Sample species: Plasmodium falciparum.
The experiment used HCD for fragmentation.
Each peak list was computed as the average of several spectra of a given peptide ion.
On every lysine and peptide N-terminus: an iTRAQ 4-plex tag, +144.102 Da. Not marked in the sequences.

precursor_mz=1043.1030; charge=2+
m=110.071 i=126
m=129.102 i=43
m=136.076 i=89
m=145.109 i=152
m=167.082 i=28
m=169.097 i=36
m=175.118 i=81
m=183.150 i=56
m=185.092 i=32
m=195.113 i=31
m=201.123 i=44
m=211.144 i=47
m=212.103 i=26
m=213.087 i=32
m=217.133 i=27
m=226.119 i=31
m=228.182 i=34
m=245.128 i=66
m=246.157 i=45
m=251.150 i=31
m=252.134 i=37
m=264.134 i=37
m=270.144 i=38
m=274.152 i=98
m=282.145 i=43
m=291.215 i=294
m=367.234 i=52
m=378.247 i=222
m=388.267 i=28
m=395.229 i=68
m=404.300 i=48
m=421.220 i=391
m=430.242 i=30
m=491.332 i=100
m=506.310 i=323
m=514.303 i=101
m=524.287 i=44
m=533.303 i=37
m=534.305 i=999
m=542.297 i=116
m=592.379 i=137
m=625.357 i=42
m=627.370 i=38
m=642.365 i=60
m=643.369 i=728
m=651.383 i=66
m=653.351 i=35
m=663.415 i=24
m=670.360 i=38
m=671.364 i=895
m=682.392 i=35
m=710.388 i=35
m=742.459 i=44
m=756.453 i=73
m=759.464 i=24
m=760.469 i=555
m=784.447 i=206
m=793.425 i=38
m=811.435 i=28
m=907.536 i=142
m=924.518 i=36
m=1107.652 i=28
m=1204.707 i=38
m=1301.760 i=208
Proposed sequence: EFLHLPPSIFPATLSK
Probability correct: 99%
Other candidates: none found
Modifications: only the fixed ones; Formula: C95[13C]6H157N21[15N]2O24
Fragment assignments: 534.31 is b3, 671.36 is b4, 643.37 is a4, 760.47 is y6, 421.22 is b2, 506.31 is a3, 291.22 is y1, 378.25 is y2, 1301.76 is y11, 784.45 is b5, 145.11 is intact tag, 907.54 is y7, 592.38 is y4, 110.07 is Imm-H, 542.30 is internal-PPSIF, 491.33 is y3, 274.15 is b1, 756.45 is a5, 395.23 is internal-LPPS, 245.13 is internal-FP, 651.38 is y11^2+, 183.15 is internal-LP-CO, 211.14 is internal-LP, 246.16 is a1, 524.29 is b8-H2O^2+, 742.46 is y6-H2O, 201.12 is internal-SI, 282.15 is internal-PPS, 1204.71 is y10, 270.14 is internal-PAT, 252.13 is internal-PAT-H2O, 264.13 is internal-PPS-H2O, 169.10 is internal-PA, 653.35 is b4-H2O, 185.09 is internal-PS, 195.11 is internal-PP, 251.15 is internal-LH, 1107.65 is y9, 167.08 is internal-PS-H2O, 217.13 is internal-FP-CO, 663.42 is y5